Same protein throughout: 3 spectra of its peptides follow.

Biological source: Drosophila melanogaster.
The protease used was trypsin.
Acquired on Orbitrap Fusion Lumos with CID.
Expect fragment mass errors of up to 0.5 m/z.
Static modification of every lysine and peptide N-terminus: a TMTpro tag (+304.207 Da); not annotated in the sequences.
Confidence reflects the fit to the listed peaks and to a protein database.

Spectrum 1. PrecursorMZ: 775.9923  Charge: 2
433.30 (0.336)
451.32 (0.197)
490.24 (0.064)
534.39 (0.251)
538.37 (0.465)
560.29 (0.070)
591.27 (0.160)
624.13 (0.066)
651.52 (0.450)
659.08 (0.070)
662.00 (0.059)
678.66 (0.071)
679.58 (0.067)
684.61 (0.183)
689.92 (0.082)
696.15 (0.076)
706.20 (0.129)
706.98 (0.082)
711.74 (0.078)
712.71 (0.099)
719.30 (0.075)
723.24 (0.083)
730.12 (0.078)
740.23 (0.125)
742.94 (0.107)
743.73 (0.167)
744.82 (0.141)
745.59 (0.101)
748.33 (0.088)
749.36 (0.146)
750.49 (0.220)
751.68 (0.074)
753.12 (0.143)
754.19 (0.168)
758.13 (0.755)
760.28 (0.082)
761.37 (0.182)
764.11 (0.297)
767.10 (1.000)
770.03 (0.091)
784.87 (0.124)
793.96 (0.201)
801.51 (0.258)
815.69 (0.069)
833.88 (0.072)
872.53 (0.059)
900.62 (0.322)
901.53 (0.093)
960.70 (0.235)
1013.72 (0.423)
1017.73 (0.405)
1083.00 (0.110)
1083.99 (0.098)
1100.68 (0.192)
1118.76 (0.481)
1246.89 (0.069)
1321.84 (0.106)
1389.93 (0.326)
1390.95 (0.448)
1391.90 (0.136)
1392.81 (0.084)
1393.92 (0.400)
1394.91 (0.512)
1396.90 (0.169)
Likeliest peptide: QTGPIVISK
Certainty: near certain
Peak identities:
ion	m/z
b1	433.30
y1	451.32
b2	534.39
y2	538.37
b3	591.27
y3	651.52
y4	750.49
y4 M+1	751.68
p-H2O²⁺	767.10
b5	801.51
a6	872.53
b6	900.62
b6 M+1	901.53
y6	960.70
b7	1013.72
y7	1017.73
b8	1100.68
y8	1118.76

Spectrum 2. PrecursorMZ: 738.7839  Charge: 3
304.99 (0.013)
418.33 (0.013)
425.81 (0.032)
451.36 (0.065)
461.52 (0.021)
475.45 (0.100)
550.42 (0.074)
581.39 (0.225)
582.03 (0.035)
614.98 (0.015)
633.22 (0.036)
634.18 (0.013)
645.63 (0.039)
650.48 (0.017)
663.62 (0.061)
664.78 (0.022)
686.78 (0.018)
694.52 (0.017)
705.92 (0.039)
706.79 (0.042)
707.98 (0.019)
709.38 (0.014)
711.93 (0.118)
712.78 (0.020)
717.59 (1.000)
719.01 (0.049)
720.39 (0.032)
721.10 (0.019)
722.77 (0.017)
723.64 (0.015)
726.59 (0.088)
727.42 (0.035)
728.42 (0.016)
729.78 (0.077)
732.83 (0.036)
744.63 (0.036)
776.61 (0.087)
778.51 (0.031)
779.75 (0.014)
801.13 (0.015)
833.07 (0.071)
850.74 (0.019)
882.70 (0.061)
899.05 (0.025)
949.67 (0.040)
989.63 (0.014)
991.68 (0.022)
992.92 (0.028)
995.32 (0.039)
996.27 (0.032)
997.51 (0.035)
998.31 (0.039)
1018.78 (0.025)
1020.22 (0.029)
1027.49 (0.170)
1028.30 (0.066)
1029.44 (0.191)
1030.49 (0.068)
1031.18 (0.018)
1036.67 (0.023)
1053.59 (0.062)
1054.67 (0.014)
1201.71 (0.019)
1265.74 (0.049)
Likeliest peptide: LKVPDQM[Oxidation]DIVK
Certainty: near certain
Peak identities:
ion	m/z
b1	418.33
b2²⁺	425.81
y1	451.36
b3²⁺	475.45
y2	550.42
b5²⁺	581.39
y3	663.62
y3 M+1	664.78
b7²⁺	719.01
b8²⁺	776.61
y4	778.51
b9²⁺	833.07
b10²⁺	882.70
y10²⁺	899.05
b3	949.67
a4	1018.78
y6	1053.59
y6 M+1	1054.67
y8	1265.74

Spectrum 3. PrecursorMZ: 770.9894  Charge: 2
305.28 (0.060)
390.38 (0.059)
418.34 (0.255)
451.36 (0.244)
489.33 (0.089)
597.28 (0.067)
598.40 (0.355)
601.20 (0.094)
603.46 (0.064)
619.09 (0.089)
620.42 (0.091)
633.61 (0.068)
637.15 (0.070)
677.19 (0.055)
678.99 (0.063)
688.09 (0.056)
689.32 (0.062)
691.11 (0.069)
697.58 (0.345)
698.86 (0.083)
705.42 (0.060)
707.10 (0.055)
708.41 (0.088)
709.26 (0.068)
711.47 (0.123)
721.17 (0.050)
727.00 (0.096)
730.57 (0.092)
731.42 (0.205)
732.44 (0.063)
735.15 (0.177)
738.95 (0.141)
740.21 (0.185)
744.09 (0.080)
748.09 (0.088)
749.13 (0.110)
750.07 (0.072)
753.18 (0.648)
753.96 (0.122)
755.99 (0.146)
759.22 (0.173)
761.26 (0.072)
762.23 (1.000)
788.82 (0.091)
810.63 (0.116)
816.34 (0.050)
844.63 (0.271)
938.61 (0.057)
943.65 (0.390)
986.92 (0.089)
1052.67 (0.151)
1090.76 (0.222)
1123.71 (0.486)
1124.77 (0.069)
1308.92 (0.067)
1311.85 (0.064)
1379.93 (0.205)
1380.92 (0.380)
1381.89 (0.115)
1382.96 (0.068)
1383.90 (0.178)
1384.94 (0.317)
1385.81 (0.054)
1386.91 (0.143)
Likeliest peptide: IANQIVFK
Certainty: near certain
Peak identities:
ion	m/z
a1	390.38
b1	418.34
y1	451.36
b2	489.33
y2	598.40
b3	603.46
y3	697.58
b4	731.42
b4 M+1	732.44
p-H2O²⁺	762.23
y4	810.63
b5	844.63
y5	938.61
b6	943.65
y6	1052.67
b7	1090.76
y7	1123.71
y7 M+1	1124.77

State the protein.
Small ribosomal subunit protein eS19A (RpS19a, P39018).

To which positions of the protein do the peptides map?
LKVPDQMDIVK (28-38), IANQIVFK (134-141), QTGPIVISK (148-156).

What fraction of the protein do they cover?
Covered: 28 of 156 residues = 18%.